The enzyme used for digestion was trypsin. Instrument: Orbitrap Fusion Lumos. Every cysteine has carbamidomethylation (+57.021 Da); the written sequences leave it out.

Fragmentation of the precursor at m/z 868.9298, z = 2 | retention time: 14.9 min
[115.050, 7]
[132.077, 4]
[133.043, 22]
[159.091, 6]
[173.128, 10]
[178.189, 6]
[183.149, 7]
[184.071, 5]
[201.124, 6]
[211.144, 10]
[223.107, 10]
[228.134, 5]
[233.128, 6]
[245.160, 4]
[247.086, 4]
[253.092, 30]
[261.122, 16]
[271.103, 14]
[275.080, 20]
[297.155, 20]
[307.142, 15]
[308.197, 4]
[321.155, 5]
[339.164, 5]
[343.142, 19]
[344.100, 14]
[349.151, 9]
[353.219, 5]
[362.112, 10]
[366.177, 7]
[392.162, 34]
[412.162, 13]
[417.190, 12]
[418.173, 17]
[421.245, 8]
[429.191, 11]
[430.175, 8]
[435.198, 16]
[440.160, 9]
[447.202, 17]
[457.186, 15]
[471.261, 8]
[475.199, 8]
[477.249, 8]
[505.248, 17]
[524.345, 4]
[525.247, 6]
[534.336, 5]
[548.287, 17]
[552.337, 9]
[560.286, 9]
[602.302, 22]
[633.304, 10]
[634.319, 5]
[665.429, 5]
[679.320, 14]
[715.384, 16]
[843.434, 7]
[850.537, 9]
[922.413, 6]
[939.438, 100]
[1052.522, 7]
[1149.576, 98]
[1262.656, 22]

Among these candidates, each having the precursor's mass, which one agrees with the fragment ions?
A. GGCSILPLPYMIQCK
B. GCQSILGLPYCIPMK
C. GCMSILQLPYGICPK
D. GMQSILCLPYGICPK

It is A, GGCSILPLPYMIQCK. How many b and y ions match? 12 for A, 0 for B, 0 for C and 0 for D.

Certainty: 99%
Assignments: 307.142 (y2+); 435.198 (y3+); 548.287 (y4+); 679.320 (y5+); 939.438 (y7+); 1052.522 (y8+); 1149.576 (y9+); 1262.656 (y10+); 115.050 (b2+); 275.080 (b3+); 362.112 (b4+); 475.199 (b5+); 417.190 (y3-H2O+); 418.173 (y3-NH3+); 922.413 (y7-NH3+); 344.100 (b4-H2O+); 457.186 (b5-H2O+); 247.086 (a3+); 447.202 (a5+); 173.128 (SI-CO internal); 183.149 (LP-CO internal); 201.124 (SI internal); 211.144 (LP internal); 233.128 (PY-CO internal); 261.122 (PY internal); 308.197 (PLP internal); 392.162 (PYM internal); 471.261 (PLPY internal); 505.248 (LPYM internal); 602.302 (PLPYM internal); 633.304 (PYMIQ internal); 715.384 (PLPYMI internal); 133.043 (imm(C(cam)))